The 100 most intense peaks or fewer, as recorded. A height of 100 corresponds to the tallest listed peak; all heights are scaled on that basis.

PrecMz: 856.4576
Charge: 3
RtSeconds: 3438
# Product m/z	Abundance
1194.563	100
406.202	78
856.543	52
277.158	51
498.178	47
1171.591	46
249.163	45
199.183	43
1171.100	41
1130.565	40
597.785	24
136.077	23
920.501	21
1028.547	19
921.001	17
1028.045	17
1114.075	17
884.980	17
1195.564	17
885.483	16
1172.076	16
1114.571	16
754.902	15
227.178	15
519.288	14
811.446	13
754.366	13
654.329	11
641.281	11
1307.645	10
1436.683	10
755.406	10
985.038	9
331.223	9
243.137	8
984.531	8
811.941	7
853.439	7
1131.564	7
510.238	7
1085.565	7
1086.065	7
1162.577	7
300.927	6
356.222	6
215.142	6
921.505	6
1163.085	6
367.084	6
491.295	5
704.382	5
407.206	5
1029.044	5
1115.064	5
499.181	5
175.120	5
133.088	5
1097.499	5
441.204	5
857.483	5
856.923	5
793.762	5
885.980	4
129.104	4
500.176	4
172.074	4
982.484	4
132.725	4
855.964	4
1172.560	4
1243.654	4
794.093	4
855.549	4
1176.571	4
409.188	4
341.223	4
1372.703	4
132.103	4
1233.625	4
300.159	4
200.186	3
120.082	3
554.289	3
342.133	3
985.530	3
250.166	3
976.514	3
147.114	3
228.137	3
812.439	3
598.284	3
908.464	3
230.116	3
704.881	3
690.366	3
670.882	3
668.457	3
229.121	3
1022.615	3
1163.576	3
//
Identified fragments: 120.082 imm(F); 175.120 y_1; 199.183 a_2; 200.186 a_2 13C; 227.178 b_2; 300.159 internal AID; 331.223 y_2; 341.223 b_3; 704.382 y_13^2; 704.881 y_13^2 13C; 754.902 y_14^2; 755.406 y_14^2 13C; 811.446 y_15^2; 811.941 y_15^2 13C; 812.439 y_15^2 13C2; 884.980 y_16^2; 885.483 y_16^2 13C; 885.980 y_16^2 13C2; 920.501 y_17^2; 921.001 y_17^2 13C; 921.505 y_17^2 13C2; 984.531 y_18^2; 985.038 y_18^2 13C; 1028.045 y_19^2; 1028.547 y_19^2 13C; 1029.044 y_19^2 13C2; 1085.565 y_20^2; 1086.065 y_20^2 13C; 1114.075 y_21^2; 1114.571 y_21^2 13C; 1115.064 y_21^2 13C2; 1162.577 y_22-NH3^2; 1163.085 y_22-NH3^2 13C; 1171.100 y_22^2
Assignment: LINGDSQAFITGVTNASFTAIDRR
Probability correct: 99%
Modified residues: none; Calculated mass: 2566.3140 Da; Precursor error: +14.4 ppm; Measured neutral mass: 2566.351 Da
Probable co-eluting peptide: YLELPDEVLMTSM(+15.99)R [z=2] - 277.158 b_2; 406.202 b_3; 510.238 y_4; 519.288 b_4; 641.281 y_5; 754.366 y_6; 853.439 y_7; 982.484 y_8; 1194.563 y_10; 1307.645 y_11

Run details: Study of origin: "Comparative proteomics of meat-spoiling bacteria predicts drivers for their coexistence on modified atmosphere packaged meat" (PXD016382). Sample details: material: bacterial cells; medium: meat simulation medium; time: exponential growth phase. Protease used: trypsin. The peptide ions were fragmented by HCD; the mass spectrometer was Q Exactive HF-X.